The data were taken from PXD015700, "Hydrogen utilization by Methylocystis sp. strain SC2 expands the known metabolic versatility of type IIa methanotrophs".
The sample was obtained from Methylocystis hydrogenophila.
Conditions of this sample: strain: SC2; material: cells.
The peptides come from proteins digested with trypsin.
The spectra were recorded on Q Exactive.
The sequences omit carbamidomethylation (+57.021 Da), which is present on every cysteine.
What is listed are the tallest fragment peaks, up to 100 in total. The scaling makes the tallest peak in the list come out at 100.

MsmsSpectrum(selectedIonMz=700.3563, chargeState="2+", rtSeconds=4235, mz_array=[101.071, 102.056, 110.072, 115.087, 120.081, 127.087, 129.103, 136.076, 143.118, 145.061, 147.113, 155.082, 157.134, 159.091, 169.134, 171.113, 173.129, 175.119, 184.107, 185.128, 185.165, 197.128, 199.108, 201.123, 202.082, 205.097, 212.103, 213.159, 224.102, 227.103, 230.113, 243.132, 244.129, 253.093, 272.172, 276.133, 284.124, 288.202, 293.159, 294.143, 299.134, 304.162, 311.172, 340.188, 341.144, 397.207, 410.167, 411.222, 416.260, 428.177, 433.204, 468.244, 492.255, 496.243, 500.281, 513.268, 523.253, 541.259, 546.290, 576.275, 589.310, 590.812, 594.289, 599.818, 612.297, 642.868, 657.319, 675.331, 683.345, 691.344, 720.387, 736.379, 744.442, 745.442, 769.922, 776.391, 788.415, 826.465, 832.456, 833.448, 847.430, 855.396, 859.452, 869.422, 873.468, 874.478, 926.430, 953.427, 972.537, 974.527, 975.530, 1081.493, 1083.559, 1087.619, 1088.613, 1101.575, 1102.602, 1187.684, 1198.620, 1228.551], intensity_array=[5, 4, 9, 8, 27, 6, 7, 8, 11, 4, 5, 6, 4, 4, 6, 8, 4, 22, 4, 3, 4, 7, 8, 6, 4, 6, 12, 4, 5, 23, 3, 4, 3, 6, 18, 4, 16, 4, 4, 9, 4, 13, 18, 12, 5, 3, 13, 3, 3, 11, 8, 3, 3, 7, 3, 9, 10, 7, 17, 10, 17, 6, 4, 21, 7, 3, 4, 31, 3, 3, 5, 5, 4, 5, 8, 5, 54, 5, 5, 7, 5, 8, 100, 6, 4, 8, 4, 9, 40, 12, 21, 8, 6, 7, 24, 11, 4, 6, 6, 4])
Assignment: SGGPELALELEER
How sure: 0.99
Mods: none | Theoretical neutral mass: 1398.6991 Da
Peak identities: y_1 (175.119); y_2 (304.162); y_3 (433.204); y_4 (546.290); y_5 (675.331); y_6 (788.415); y_7 (859.452); y_8 (972.537); y_9 (1101.575); y_10 (1198.620); y_10 2+ (599.818); b_2 (145.061); b_3 (202.082); b_4 (299.134); b_5 (428.177); b_6 (541.259); b_7 (612.297); y_5-H2O (657.319); y_9-H2O (1083.559); y_10-H2O 2+ (590.812); b_5-H2O (410.167); b_6-H2O (523.253); b_7-H2O (594.289); a_6 (513.268); precursor-H2O 2+ (691.344); internal GP-CO (127.087); internal GP (155.082); internal LA-CO (157.134); internal LA (185.128); internal PE-CO (199.108); internal GGP (212.103); internal PE (227.103); internal EL (243.132); internal GPE (284.124); internal PEL (340.188); internal GGPE (341.144); internal GPEL (397.207); internal PELA (411.222); imm. E (102.056)